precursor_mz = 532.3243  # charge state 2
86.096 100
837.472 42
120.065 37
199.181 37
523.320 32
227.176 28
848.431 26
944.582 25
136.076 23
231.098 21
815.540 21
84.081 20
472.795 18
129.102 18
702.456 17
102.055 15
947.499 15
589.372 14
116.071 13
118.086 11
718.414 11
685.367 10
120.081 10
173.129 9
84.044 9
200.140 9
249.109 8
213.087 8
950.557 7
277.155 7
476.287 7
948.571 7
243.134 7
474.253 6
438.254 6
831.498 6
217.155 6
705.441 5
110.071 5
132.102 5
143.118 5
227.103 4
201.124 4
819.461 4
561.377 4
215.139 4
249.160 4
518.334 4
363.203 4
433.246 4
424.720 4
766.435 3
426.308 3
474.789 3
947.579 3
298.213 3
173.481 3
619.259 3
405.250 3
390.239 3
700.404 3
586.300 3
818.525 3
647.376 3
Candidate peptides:
1) ILAKYLLET, 99%
Chemical formula: C51H86N10O14
Theoretical neutral mass: 1062.6325 Da
Error: +1.5 ppm
Backbone bonds with an ion: 8 of 8
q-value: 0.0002
Protein's organism: Homo sapiens
Order not shown by the fragments: none
Assigned peaks:
| m/z | ion |
|---|---|
| 84.044 | E-18 immonium |
| 84.081 | K-17 immonium |
| 86.096 | L/I immonium |
| 102.055 | y1-18 |
| 120.065 | y1 |
| 136.076 | Y immonium |
| 199.181 | a2 |
| 215.139 | internal LE-28 |
| 227.176 | b2 |
| 231.098 | y2-18 |
| 243.134 | internal LE |
| 249.109 | y2 |
| 249.160 | internal YL-28 |
| 277.155 | internal YL |
| 298.213 | b3 |
| 363.203 | internal AKY |
| 390.239 | internal YLL |
| 405.250 | internal KYL |
| 426.308 | b4 |
| 472.795 | b8^2 |
| 476.287 | internal LAKY |
| 518.334 | internal KYLL |
| 523.320 | precursor-18^2 |
| 561.377 | a5 |
| 589.372 | b5 |
| 702.456 | b6 |
| 766.435 | y6 |
| 815.540 | b7 |
| 819.461 | y7-18 |
| 837.472 | y7 |
| 944.582 | b8 |
| 950.557 | y8 |
Apparently also in the isolation window: KAWAEVYVV (2+, m/z 532.79): y1 118.086, b2 200.140, y2 217.155, b5 586.300, b6 685.367, b7 848.431, b8 947.499

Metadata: Material from Homo sapiens was analysed. Recorded for this sample: run type: fraction series; strain: SK-N-MC expressing HLA-A*02:01; material: cells; health: Ewing sarcoma; treatment: interferon gamma; dose: 100 IU/mL; time: 24 h; extract: HLA class I peptides (bb7.2 immunoprecipitation); fraction: 4. A protease was not used on the sample before the peptides were measured. Tandem mass spectra were obtained on Orbitrap Fusion by means of HCD fragmentation.